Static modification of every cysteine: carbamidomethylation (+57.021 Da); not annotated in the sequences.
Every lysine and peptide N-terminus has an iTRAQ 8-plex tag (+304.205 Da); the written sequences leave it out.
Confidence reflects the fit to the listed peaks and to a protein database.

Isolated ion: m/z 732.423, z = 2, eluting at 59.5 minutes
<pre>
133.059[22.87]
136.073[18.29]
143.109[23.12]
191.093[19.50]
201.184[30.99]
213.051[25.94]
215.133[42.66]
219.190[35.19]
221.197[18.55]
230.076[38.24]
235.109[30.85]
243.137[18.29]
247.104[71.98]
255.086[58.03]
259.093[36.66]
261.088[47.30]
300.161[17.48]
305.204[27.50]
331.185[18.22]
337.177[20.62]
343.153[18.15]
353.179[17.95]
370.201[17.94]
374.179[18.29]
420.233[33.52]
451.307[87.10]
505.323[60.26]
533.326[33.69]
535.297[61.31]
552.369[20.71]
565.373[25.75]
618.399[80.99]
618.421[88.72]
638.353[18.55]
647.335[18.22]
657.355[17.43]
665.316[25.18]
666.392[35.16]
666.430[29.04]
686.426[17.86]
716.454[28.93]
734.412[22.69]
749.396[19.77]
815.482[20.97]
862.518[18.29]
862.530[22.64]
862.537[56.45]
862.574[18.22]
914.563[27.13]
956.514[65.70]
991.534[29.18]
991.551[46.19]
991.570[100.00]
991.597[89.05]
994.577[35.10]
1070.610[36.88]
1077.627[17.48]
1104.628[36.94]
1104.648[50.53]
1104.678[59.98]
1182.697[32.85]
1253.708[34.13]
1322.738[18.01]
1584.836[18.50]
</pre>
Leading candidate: TVLIMELINN
P(correct): 99%
Theoretical neutral mass: 1462.8372 Da
Intensity explained: 22%
Specificity: one end was not made by the enzyme
Matched peaks:
133.059  y1
247.104  y2
505.323  b2
618.421  b3
862.537  b5
991.570  b6
1104.678  b7
230.076  y2-NH3

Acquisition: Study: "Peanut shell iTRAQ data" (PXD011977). In terms of species, the sample is from Arachis hypogaea. The proteins were cleaved with trypsin. Instrument of acquisition: TripleTOF 5600.